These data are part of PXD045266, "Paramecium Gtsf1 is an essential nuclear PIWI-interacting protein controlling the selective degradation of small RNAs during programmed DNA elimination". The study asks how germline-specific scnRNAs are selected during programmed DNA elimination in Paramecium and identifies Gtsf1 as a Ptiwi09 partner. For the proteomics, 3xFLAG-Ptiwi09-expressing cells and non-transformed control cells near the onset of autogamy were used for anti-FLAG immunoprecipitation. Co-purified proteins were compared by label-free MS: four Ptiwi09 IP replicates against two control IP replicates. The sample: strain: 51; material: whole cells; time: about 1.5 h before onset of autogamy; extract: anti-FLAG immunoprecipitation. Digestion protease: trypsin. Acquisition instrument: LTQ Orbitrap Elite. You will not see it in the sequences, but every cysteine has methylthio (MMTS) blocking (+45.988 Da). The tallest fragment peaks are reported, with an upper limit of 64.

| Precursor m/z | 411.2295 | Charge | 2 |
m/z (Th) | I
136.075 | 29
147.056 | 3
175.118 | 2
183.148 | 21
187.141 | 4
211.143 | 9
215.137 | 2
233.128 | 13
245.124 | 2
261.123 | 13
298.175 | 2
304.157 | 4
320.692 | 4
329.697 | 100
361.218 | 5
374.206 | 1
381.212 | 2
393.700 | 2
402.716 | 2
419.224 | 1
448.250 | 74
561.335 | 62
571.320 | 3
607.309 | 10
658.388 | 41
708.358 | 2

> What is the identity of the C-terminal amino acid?
Arginine, symbol R.

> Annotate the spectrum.
136.08,imm Y
175.12,y1
183.15,internal PI-CO
211.14,internal PI
233.13,a2
245.12,y2-NH3
261.12,b2
298.18,internal PIS
320.69,y6-H2O++
329.70,y6++
361.22,y3
374.21,b3
402.72,precursor-NH3++
448.25,y4
561.34,y5
658.39,y6

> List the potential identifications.
YPISVSR
Match confidence: 0.99

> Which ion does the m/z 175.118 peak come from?
At m/z 175.118: y1, corresponding to the last residue (R), charge 1+.

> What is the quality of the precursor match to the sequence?
Referenced to the computed m/z of 411.2294, the error is +0.2 ppm.